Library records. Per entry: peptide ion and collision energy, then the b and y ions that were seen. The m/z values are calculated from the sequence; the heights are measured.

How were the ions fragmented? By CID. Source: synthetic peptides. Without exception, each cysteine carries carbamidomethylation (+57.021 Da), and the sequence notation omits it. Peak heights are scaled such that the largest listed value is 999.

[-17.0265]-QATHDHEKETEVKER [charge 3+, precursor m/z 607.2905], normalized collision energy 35
175.119 ... 30 (y(1))
266.166 ... 20 (y(4)^2)
304.162 ... 40 (y(2))
337.138 ... 20 (b(6)^2)
381.211 ... 200 (y(6)^2)
401.659 ... 30 (b(7)^2)
421.183 ... 90 (b(4))
432.257 ... 180 (y(3))
445.733 ... 40 (y(7)^2)
465.707 ... 130 (b(8)^2)
509.780 ... 260 (y(8)^2)
530.228 ... 230 (b(9)^2)
531.325 ... 410 (y(4))
536.210 ... 360 (b(5))
574.301 ... 999 (y(9)^2)
580.752 ... 160 (b(10)^2)
642.831 ... 370 (y(10)^2)
645.273 ... 240 (b(11)^2)
660.367 ... 190 (y(5))
673.269 ... 160 (b(6))
694.807 ... 150 (b(12)^2)
700.344 ... 300 (y(11)^2)
758.855 ... 40 (b(13)^2)
761.415 ... 400 (y(6))
768.874 ... 50 (y(12)^2)
802.311 ... 210 (b(7))
819.398 ... 30 (y(13)^2)
823.376 ... 160 (b(14)^2)
890.458 ... 250 (y(7))
930.406 ... 50 (b(8))
1018.553 ... 50 (y(8))
1059.449 ... 20 (b(9))
1147.595 ... 10 (y(9))

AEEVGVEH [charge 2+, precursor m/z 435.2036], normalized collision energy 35
156.077 ... 60 (y(1))
201.087 ... 589 (b(2))
285.119 ... 120 (y(2))
330.130 ... 240 (b(3))
335.164 ... 60 (y(6)^2)
384.188 ... 80 (y(3))
399.685 ... 60 (y(7)^2)
429.198 ... 190 (b(4))
441.209 ... 300 (y(4))
486.219 ... 30 (b(5))
540.278 ... 380 (y(5))
585.288 ... 50 (b(6))
669.320 ... 999 (y(6))
714.330 ... 20 (b(7))
798.363 ... 10 (y(7))

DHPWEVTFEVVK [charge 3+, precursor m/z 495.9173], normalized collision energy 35
147.113 ... 20 (y(1))
246.181 ... 30 (y(2))
253.093 ... 110 (b(2))
268.616 ... 20 (b(4)^2)
311.184 ... 120 (y(5)^2)
333.138 ... 140 (b(5)^2)
345.250 ... 40 (y(3))
361.708 ... 460 (y(6)^2)
382.672 ... 549 (b(6)^2)
411.242 ... 320 (y(7)^2)
433.196 ... 579 (b(7)^2)
474.292 ... 180 (y(4))
475.763 ... 70 (y(8)^2)
506.730 ... 30 (b(8)^2)
536.225 ... 70 (b(4))
571.251 ... 70 (b(9)^2)
617.329 ... 20 (y(10)^2)
620.785 ... 110 (b(10)^2)
621.361 ... 779 (y(5))
665.268 ... 729 (b(5))
670.320 ... 300 (b(11)^2)
685.859 ... 30 (y(11)^2)
722.408 ... 999 (y(6))
764.336 ... 320 (b(6))
821.477 ... 140 (y(7))
865.384 ... 50 (b(7))